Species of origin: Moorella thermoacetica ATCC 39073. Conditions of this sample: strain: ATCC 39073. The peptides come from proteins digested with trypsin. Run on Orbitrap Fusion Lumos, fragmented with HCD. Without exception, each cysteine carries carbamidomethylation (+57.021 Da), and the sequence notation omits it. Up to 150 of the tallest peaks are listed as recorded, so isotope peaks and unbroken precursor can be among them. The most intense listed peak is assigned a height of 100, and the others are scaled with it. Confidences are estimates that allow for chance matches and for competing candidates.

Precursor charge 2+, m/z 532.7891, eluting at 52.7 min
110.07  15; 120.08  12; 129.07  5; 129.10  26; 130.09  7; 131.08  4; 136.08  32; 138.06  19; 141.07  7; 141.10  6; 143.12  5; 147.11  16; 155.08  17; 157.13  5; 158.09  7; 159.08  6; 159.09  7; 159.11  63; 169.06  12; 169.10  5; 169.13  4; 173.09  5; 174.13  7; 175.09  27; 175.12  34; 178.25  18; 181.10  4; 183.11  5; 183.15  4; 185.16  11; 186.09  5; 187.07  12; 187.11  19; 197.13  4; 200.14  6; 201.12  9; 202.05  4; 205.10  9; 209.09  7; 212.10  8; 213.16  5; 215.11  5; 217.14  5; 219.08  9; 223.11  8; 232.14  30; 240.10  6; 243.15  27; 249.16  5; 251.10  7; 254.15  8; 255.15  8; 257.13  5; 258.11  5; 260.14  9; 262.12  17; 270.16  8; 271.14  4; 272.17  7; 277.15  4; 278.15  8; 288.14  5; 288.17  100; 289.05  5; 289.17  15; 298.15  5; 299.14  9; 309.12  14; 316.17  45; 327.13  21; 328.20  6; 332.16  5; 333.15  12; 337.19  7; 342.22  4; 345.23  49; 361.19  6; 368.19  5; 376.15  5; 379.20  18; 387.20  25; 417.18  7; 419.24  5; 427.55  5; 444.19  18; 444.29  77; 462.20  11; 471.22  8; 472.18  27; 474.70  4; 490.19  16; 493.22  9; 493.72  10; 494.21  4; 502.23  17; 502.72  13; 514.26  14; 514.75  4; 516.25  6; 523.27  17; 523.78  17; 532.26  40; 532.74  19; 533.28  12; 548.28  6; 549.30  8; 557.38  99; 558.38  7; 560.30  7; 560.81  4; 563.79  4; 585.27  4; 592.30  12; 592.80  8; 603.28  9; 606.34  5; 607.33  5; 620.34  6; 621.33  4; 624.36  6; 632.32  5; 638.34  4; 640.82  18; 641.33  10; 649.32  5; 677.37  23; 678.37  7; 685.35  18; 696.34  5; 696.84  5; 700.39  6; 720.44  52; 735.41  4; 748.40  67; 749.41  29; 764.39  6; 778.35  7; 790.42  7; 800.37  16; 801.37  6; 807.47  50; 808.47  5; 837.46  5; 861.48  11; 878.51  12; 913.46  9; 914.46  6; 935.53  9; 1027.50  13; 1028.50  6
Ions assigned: 557.38 is y(5); 444.29 is y(4); 720.44 is y(6); 807.47 is y(7); 345.23 is y(3); 175.12 is y(1); 136.08 is Y immonium; 232.14 is y(2); 327.13 is b(4)-H2O; 490.19 is b(5)-H2O; 878.51 is y(8); 187.07 is b(2); 169.06 is b(2)-H2O; 861.48 is y(8)-NH3; 935.53 is y(9); 603.28 is b(6)-H2O; 158.09 is y(1)-NH3; 558.38 is y(5) iso1; 240.10 is b(3)-H2O; 159.08 is a(2); 328.20 is y(3)-NH3; 808.47 is y(7) iso1; 215.11 is y(2)-NH3; 258.11 is b(3)
Suggested sequence: EGASYLVIGR (confident)
Intensity explained: 28% | Backbone bonds with an ion: 9 of 9 | Residues the ladder does not order: none